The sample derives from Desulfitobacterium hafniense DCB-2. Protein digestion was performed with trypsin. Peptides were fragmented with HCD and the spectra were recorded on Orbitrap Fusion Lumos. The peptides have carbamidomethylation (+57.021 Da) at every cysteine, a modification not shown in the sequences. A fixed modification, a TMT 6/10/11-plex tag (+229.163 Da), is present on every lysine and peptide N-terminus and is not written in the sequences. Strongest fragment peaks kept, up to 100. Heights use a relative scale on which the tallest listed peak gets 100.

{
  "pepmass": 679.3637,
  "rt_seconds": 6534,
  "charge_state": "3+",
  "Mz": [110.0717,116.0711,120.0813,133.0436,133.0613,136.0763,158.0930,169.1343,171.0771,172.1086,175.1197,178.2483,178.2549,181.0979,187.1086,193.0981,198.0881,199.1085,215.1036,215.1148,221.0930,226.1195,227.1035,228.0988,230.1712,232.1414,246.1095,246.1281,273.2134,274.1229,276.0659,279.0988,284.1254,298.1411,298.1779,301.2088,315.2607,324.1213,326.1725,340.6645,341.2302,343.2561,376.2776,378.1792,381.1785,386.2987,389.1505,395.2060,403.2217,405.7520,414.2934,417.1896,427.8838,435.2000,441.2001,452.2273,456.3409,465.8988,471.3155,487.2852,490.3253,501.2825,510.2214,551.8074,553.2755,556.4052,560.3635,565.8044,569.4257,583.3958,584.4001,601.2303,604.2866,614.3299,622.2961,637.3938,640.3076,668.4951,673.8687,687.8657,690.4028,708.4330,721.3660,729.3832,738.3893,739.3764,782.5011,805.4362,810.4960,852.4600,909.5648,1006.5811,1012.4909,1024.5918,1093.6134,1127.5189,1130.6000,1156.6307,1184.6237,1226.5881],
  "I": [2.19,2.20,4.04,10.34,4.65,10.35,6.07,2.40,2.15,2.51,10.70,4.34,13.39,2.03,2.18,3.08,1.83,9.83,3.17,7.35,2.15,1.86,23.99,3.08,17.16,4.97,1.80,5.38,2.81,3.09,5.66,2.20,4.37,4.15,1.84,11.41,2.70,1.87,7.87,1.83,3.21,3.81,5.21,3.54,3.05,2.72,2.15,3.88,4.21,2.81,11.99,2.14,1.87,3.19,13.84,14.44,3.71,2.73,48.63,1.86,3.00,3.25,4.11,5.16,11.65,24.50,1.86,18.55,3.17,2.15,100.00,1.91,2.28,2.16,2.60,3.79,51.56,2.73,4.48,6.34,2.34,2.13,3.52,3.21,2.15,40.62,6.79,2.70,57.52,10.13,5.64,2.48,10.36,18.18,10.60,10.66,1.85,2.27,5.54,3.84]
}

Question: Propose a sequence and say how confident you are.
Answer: ALGLPEVDCLVSTGYGR (confidence 99%)

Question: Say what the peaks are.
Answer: immonium C(cam) 133.04; immonium Y 136.08; y1-NH3 158.09; y1 175.12; internal-VS 187.11; internal-GY-CO 193.10; internal-PE-CO 199.11; internal-VD 215.10; y2-NH3 215.11; internal-GY 221.09; internal-PE 227.10; internal-STG-H2O 228.10; cleaved tag 230.17; y2 232.14; internal-STG 246.11; internal-CL-CO 246.13; a1 273.21; internal-CL 274.12; internal-DC 276.07; b1 301.21; internal-PEV 326.17; y3-NH3 378.18; a2 386.30; internal-DCL 389.15; y3 395.21; b2 414.29; y4-NH3 435.20; internal-PEVD 441.20; y4 452.23; b3 471.32; y5 553.28; a4 556.41; b4 584.40; internal-PEVDC 601.23; y6-H2O 622.30; y6 640.31; y7-H2O 721.37; y7 739.38; a6 782.50; b6 810.50; y8 852.46; b7 909.56; b8-H2O 1006.58; y9 1012.49; b8 1024.59; y10 1127.52; a9 1156.63; b9 1184.62; y11 1226.59

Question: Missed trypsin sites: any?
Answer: None present.

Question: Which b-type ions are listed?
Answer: b1, b2, b3, b4, b6, b7, b8 and b9.

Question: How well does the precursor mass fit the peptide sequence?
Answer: Calculated m/z 679.3610 implies an error of +4.0 ppm.